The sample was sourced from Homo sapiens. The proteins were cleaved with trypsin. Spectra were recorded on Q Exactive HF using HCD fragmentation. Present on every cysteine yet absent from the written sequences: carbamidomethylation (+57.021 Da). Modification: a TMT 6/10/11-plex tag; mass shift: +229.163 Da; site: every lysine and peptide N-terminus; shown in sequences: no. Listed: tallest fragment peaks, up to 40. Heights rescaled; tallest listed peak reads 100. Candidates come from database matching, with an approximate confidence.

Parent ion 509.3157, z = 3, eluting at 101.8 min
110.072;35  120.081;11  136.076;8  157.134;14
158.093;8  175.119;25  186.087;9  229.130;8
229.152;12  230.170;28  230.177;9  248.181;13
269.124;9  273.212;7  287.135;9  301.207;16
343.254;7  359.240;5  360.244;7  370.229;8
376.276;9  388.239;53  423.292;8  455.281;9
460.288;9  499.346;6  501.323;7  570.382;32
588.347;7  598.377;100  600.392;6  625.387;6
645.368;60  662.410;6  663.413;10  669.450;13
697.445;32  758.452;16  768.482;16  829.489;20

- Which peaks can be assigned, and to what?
  * 175.119 = y1
* 359.240 = y3
* 460.288 = y4
* 588.347 = y5
* 645.368 = y6
* 758.452 = y7
* 829.489 = y8
* 301.207 = b1
* 388.239 = b2
* 598.377 = b4
* 697.445 = b5
* 768.482 = b6
* 158.093 = y1-NH3
* 229.130 = y2-NH3
* 370.229 = b2-H2O
* 273.212 = a1
* 360.244 = a2
* 570.382 = a4
* 669.450 = a5
* 186.087 = GQ internal
* 269.124 = GQT-H2O internal
* 287.135 = GQT internal
* 230.170 = cleaved tag

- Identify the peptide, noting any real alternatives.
  ASPLVAIGQTLAR
Posterior probability: 99%